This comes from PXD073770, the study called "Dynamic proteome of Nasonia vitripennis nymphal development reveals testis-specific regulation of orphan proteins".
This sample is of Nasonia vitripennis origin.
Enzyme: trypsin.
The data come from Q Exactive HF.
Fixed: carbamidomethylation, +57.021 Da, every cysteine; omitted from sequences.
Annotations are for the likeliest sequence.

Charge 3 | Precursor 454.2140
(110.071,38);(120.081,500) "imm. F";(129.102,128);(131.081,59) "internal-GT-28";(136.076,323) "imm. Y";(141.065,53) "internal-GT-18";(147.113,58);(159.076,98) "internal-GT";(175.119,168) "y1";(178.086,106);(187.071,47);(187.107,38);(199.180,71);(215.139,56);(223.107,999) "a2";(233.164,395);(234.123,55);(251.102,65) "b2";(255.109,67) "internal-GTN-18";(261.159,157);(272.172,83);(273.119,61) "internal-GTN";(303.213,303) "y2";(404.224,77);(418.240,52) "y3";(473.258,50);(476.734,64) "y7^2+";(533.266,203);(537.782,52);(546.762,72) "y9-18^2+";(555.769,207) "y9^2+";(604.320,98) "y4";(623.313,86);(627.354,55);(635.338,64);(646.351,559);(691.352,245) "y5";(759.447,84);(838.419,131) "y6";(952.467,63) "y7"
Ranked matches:
1) SYGTNFSWDKR (prob. 0.99)
Modifications: none | Formula: C61H85N17O19 | Theoretical neutral mass: 1359.6208 Da | Precursor mass error: -0.4 ppm | Share of listed intensity explained: 60% | Cleavages seen: 8 of 10 | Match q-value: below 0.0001 | Measured neutral mass: 1359.620 Da